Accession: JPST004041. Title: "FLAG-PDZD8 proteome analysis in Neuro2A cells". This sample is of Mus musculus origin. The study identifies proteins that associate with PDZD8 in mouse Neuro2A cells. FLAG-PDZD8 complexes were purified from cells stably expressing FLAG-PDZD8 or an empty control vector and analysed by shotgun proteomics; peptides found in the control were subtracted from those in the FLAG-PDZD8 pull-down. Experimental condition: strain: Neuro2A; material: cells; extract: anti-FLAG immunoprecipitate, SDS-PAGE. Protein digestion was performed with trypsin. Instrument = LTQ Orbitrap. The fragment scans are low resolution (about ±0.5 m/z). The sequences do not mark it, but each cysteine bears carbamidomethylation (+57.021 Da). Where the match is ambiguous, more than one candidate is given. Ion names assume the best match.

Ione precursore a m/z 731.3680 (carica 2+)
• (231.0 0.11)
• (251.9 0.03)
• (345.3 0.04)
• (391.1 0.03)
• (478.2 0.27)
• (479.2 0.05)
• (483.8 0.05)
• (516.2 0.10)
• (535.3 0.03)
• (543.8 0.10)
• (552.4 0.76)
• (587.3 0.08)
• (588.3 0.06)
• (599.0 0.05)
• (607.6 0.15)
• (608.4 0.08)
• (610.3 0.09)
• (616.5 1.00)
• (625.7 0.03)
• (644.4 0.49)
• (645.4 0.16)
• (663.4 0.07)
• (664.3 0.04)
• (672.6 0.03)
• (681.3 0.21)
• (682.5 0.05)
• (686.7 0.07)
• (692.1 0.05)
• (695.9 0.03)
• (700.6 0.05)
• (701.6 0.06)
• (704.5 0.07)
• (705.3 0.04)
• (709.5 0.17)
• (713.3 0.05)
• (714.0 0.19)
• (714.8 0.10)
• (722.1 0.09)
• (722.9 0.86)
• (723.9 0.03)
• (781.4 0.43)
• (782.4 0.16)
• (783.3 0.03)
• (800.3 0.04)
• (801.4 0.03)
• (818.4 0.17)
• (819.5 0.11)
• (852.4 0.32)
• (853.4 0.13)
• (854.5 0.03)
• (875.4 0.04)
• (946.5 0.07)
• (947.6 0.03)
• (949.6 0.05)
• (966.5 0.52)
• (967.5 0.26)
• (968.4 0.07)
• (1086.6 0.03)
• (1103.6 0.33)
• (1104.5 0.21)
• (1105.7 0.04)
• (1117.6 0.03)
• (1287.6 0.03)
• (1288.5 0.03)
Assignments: {"345.3": "y3 +GLR", "516.2": "y5 +GN", "587.3": "y6 +A", "644.4": "y7 +G", "781.4": "y8 +H", "391.1": "y8^2", "852.4": "y9 +A", "966.5": "y10 +N", "483.8": "y10^2", "1103.6": "y11 +H", "552.4": "y11^2", "616.5": "y12^2 +K", "231.0": "b2 +TE", "610.3": "b5 +KHN", "681.3": "b6 +A", "818.4": "b7 +H", "875.4": "b8 +G", "946.5": "b9 +A", "1117.6": "b11 +GN", "1287.6": "b13 +GL", "1086.6": "y11-17", "478.2": "b4-18", "663.4": "b6-18", "800.3": "b7-18", "722.1": "p-18^2", "645.4": "y7+i", "682.5": "b6+i", "782.4": "y8+i", "819.5": "b7+i", "853.4": "y9+i", "947.6": "b9+i", "967.5": "y10+i", "1104.5": "y11+i", "1288.5": "b13+i"}
Assignment: TEKHNAHGAGNGLR
Reliability: 0.99
Other candidates: -
Modifications: none; Molecular formula: C59H96N24O20; Monoisotopic mass: 1460.7233 Da; Mass error: -1.2 ppm; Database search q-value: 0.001; Organism: Mus musculus; Residues whose order the peaks leave open: T1-E2, G10-N11, G12-L13